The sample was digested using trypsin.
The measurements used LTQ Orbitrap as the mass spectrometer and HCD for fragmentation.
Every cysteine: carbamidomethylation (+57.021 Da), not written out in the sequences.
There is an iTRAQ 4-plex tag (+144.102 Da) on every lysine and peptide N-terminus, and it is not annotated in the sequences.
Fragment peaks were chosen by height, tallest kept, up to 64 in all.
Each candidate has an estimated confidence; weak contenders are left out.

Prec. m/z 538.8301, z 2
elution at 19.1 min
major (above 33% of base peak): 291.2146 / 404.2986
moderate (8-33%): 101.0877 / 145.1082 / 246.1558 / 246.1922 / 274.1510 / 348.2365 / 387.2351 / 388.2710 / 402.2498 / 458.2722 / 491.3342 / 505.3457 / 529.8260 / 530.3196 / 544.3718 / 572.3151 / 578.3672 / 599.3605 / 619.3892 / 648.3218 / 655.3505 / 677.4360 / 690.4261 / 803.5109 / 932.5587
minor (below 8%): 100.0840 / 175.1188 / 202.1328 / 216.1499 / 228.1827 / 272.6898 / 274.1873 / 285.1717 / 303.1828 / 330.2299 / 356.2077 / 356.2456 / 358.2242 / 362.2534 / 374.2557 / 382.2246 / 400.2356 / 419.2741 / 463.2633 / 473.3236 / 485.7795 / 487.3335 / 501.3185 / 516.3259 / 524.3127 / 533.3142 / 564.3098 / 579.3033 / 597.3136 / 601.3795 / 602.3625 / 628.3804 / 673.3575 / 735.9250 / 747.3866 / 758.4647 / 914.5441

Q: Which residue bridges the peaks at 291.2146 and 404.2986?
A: The residue mass of leucine or isoleucine (L/I) is 113.0841, which matches the gap of 113.0840.

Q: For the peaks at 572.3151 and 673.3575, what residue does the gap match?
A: A residue mass of 101.0477, that of threonine (T), matches the observed gap of 101.0424.

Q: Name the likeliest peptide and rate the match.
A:
  ELANTIK | 99%

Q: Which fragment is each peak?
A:
whole tag	145.1082
a1	246.1558
b1	274.1510
y1-NH3	274.1873
y1	291.2146
b2	387.2351
y2	404.2986
b3	458.2722
y3-H2O	487.3335
y3	505.3457
prec-H2O^2	529.8260
prec-NH3^2	530.3196
b4	572.3151
y4-H2O	601.3795
y4-NH3	602.3625
y4	619.3892
b5-H2O	655.3505
b5	673.3575
y5	690.4261
y6	803.5109

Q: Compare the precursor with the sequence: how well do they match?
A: The m/z calculates to 538.8313, so the error is -2.3 ppm.